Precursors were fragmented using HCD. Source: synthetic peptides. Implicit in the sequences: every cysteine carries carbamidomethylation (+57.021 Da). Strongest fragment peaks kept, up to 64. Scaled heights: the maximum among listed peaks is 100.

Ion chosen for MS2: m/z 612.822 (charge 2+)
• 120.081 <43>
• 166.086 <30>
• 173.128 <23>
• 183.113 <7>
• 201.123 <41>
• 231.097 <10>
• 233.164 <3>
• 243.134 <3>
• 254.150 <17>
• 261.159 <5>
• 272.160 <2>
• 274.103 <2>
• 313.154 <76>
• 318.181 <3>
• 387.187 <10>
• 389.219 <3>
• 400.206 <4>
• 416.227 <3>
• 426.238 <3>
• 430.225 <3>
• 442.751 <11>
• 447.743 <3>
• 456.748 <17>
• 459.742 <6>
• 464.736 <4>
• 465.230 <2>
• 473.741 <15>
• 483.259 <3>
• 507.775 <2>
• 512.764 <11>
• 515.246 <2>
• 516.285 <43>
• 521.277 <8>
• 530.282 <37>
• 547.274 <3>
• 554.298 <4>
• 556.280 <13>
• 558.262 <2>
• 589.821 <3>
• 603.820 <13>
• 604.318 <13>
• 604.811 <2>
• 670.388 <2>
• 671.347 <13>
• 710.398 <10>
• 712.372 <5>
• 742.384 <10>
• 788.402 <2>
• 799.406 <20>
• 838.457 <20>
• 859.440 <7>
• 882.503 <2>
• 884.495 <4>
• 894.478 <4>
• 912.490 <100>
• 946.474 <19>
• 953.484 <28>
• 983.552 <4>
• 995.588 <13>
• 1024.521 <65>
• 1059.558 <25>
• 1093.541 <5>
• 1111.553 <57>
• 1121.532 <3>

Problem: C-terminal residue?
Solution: Phenylalanine [F].

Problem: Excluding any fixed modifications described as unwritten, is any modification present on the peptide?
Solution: Negative.

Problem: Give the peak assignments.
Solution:
166.086 → y1+ +F
313.154 → y2+ +F
426.238 → y3+ +L
483.259 → y4+ +G
554.298 → y5+ +A
710.398 → y6+ +R
838.457 → y7+ +Q
953.484 → y8+ +D
1024.521 → y9+ +A
512.764 → y9++
1111.553 → y10+ +S
556.280 → y10++
201.123 → b2+ +IS
272.160 → b3+ +A
387.187 → b4+ +D
515.246 → b5+ +Q
671.347 → b6+ +R
742.384 → b7+ +A
799.406 → b8+ +G
400.206 → b8++
912.490 → b9+ +L
456.748 → b9++
1059.558 → b10+ +F
530.282 → b10++
1093.541 → y10-H2O+
547.274 → y10-H2O++
183.113 → b2-H2O+
254.150 → b3-H2O+
894.478 → b9-H2O+
447.743 → b9-H2O++
521.277 → b10-H2O++
173.128 → a2+
884.495 → a9+
603.820 → p-H2O++
233.164 → int. LF-CO
261.159 → int. LF
274.103 → int. SAD
318.181 → int. GLF
389.219 → int. AGLF
120.081 → Imm-F
604.318 → p-H2O++ M+1

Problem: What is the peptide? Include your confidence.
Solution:
1. ISADQRAGLFF, probability 0.99

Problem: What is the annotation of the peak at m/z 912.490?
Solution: At m/z 912.490 the ion is b9+, which denotes the first 9 residues (ISADQRAGL), charge 1+.

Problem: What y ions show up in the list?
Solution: y1, y2, y3, y4, y5, y6, y7, y8, y9 and y10.

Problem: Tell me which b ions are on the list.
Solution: b2, b3, b4, b5, b6, b7, b8, b9 and b10.